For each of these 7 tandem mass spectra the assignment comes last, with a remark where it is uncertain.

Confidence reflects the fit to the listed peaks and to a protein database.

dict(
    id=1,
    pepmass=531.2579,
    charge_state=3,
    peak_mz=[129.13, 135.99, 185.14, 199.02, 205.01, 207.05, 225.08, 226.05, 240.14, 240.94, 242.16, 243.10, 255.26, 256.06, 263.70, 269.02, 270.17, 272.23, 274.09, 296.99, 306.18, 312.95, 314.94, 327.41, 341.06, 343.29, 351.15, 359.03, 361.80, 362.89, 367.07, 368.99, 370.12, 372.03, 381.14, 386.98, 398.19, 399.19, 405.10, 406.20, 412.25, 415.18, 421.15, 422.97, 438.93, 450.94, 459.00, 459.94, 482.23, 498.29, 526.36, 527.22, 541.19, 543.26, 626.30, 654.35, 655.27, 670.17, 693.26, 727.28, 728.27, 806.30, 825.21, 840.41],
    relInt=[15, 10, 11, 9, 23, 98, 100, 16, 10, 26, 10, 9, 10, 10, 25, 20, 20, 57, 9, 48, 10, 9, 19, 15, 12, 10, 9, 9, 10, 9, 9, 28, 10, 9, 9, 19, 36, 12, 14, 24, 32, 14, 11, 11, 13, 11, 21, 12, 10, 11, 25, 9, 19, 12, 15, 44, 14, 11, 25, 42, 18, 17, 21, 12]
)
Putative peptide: RIQQQLGEEAS(ph)PR [high, 99%]
Peak identities:
m/z 129.13: a1+
m/z 263.70: b4++
m/z 270.17: b2+
m/z 272.23: y2+
m/z 398.19: b3+
m/z 399.19: b3+ isotope
m/z 412.25: y4-H3PO4+
m/z 526.36: b4+
m/z 527.22: b4+ isotope
m/z 541.19: y5-H3PO4+
m/z 654.35: b5+
m/z 655.27: b5+ isotope
m/z 825.21: y7+
m/z 840.41: y8-H3PO4+

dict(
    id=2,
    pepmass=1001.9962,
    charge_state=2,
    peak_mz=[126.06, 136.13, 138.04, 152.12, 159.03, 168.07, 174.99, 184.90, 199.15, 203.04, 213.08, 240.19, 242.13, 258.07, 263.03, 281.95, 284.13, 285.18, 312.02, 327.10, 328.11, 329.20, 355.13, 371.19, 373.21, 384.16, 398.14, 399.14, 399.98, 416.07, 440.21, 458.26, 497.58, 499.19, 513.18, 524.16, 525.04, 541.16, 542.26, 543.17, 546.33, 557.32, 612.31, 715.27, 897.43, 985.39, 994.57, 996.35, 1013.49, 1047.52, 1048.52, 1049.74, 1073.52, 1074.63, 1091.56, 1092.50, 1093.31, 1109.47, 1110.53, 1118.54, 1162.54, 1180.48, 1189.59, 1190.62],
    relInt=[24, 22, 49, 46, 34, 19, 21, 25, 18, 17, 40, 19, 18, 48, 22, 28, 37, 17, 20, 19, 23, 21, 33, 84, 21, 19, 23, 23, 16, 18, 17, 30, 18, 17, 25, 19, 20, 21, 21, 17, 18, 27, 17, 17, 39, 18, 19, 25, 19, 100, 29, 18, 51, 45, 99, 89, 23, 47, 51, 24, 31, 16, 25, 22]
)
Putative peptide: SAVLDSGLAPPGEAVTS(ph)PVR [medium, 65%]; alternatively SAVLDSGLAPPGEAVT(ph)SPVR [very low, 30%]
Same sequence; the site is what is uncertain.
Peak identities for the first candidate:
m/z 159.03: b2+
m/z 174.99: y1+
m/z 240.19: b3-H2O+
m/z 258.07: b3+
m/z 371.19: y3+ or b4+
m/z 440.21: y4-H3PO4+
m/z 458.26: a5+
m/z 612.31: b7-H2O+
m/z 715.27: a8+
m/z 897.43: y9-H3PO4+
m/z 994.57: y10-H3PO4+
m/z 1047.52: b12-H2O+
m/z 1048.52: b12-H2O+ isotope
m/z 1091.56: y11-H3PO4+
m/z 1092.50: y10+
m/z 1093.31: y10+ isotope
m/z 1162.54: y12-H3PO4+
m/z 1189.59: y11+
m/z 1190.62: y11+ isotope

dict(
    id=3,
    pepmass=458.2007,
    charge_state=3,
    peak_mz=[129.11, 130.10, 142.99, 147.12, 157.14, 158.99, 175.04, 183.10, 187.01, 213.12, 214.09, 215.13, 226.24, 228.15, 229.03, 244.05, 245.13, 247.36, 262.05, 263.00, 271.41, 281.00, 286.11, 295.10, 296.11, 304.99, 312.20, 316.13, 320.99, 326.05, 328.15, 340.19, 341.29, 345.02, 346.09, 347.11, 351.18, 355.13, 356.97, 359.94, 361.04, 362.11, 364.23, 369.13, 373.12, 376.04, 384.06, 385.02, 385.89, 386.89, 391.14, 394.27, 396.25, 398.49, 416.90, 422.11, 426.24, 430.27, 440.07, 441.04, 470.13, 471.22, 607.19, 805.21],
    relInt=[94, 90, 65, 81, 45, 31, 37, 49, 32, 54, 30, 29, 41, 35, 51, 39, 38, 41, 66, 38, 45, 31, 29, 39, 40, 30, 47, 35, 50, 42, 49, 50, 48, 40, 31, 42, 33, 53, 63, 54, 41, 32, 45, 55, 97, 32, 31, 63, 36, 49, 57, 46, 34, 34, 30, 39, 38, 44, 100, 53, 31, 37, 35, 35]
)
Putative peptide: KVELS(ph)ESEEDK [fairly high, 90%]; alternatively KVELSES(ph)EEDK [very low, 10%]
Same sequence; the site is what is uncertain.
Peak identities for the first candidate:
m/z 147.12: y1+
m/z 228.15: b2+
m/z 262.05: y2+
m/z 391.14: y3+
m/z 470.13: b4+
m/z 607.19: y5+

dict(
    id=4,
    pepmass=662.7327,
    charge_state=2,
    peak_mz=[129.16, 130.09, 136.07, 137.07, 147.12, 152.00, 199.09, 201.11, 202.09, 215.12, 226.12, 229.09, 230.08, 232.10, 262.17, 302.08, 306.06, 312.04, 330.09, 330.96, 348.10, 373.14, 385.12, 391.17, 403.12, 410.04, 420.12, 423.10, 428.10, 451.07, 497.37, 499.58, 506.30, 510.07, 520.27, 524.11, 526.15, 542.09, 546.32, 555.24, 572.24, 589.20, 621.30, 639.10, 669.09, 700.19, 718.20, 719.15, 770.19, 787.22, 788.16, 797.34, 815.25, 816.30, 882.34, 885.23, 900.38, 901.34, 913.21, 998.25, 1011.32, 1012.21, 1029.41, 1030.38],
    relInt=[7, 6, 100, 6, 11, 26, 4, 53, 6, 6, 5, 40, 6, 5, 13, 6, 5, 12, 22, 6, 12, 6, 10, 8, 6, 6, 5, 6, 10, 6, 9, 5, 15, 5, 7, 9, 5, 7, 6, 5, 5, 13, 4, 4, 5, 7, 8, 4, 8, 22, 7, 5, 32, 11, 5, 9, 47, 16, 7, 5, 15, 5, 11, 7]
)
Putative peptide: VELS(ph)ES(ph)EEDK [high, 99%]
Peak identities:
m/z 129.16: y1-H2O+
m/z 147.12: y1+
m/z 201.11: a2+
m/z 229.09: b2+
m/z 262.17: y2+
m/z 373.14: y3-H2O+
m/z 391.17: y3+
m/z 520.27: y4+
m/z 589.20: y5-H3PO4+
m/z 718.20: y6-H3PO4+
m/z 719.15: y6-H3PO4+ isotope
m/z 787.22: b6-H2O+
m/z 788.16: b6-H2O+ isotope
m/z 885.23: y7-H3PO4+
m/z 998.25: y8-H3PO4+

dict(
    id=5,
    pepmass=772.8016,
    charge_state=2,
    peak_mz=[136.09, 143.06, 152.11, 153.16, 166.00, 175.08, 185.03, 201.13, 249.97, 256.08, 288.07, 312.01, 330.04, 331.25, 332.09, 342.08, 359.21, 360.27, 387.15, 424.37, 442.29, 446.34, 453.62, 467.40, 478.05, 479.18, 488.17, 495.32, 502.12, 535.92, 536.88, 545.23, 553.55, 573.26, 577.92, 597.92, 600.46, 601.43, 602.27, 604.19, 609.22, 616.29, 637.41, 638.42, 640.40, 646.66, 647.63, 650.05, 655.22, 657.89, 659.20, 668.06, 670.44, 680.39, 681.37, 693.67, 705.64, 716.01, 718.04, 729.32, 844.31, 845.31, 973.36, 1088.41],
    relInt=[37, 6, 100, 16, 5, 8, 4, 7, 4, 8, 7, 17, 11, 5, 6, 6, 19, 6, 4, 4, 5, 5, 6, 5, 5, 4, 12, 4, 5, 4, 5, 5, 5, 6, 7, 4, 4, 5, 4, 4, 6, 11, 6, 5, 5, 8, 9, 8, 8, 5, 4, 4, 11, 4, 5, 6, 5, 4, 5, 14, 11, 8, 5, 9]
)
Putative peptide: S(ph)MSADEDLQEPSR [low, 55%]; alternatively SMS(ph)ADEDLQEPSR [low, 45%]
Same sequence; the site is what is uncertain.
Peak identities for the first candidate:
m/z 175.08: y1+
m/z 201.13: b2-H3PO4+
m/z 288.07: b3-H3PO4+
m/z 342.08: y3-NH3+
m/z 359.21: y3+
m/z 360.27: y3+ isotope
m/z 488.17: y4+
m/z 616.29: y5+
m/z 718.04: b7-H3PO4+
m/z 729.32: y6+
m/z 844.31: y7+
m/z 973.36: y8+
m/z 1088.41: y9+

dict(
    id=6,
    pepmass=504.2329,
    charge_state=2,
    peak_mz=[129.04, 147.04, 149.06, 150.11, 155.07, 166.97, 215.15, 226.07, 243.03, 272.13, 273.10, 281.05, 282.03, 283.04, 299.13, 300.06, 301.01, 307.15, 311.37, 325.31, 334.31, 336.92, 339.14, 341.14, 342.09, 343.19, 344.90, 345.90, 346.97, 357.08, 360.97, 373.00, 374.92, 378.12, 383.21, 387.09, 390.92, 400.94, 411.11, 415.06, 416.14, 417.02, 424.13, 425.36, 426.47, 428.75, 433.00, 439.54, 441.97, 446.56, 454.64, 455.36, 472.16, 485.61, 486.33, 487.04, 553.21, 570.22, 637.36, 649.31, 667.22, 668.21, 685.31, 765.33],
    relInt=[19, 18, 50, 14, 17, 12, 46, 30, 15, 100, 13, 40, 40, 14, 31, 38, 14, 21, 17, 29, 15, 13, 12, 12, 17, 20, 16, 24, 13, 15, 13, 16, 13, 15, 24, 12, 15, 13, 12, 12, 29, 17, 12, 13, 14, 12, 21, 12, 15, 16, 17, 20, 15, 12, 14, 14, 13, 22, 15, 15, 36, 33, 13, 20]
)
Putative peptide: IEPGAS(ph)TPR [low, 55%]; alternatively IEPGAST(ph)PR [low, 40%]
Same sequence; the site is what is uncertain.
Peak identities for the first candidate:
m/z 215.15: a2+
m/z 243.03: b2+
m/z 272.13: y2+
m/z 373.00: y3+
m/z 455.36: p-H3PO4++
m/z 570.22: y6-H3PO4+
m/z 667.22: y7-H3PO4+
m/z 668.21: y6+
m/z 765.33: y7+

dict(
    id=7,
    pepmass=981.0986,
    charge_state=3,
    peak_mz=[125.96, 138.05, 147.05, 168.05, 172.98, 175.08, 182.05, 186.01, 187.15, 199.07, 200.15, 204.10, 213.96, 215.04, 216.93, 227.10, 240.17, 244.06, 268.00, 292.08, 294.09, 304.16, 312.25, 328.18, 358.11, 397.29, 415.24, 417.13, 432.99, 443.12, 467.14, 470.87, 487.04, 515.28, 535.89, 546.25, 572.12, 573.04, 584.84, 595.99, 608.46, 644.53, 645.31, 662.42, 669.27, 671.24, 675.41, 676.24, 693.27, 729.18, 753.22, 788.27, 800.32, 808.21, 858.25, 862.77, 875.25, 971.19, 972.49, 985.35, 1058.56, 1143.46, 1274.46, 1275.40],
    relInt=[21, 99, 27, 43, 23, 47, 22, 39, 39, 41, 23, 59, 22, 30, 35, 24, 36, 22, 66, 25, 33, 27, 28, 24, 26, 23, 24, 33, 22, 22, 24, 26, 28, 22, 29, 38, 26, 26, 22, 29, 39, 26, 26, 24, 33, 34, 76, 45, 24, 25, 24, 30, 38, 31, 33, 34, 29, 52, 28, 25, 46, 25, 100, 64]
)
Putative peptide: ATLEQPETDEVEQVSES(ph)NSIEELER [low, 60%]; alternatively ATLEQPETDEVEQVSESNS(ph)IEELER [very low, 30%]; alternatively ATLEQPETDEVEQVS(ph)ESNSIEELER [very low, 5%]
Same sequence; the site is what is uncertain.
Peak identities for the first candidate:
m/z 172.98: b2+
m/z 175.08: y1+
m/z 304.16: y2+
m/z 397.29: b4-H2O+
m/z 415.24: b4+
m/z 417.13: y3+
m/z 515.28: a5+
m/z 546.25: y4+
m/z 675.41: y5+
m/z 788.27: y6+
m/z 800.32: y13++
m/z 875.25: y7+
m/z 972.49: y8-NH3+
m/z 985.35: b9+
m/z 1058.56: y9-H3PO4+
m/z 1274.46: y11-H3PO4+
m/z 1275.40: y11-H3PO4+ isotope

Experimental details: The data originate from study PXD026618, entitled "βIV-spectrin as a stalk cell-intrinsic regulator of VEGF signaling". The biological material was derived from Mus musculus. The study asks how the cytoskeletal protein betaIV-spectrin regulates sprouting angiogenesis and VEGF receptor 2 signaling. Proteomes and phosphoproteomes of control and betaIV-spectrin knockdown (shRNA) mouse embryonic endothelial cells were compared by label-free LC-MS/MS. Spectra from Orbitrap Fusion Lumos. Expect fragment mass errors of up to 0.5 m/z.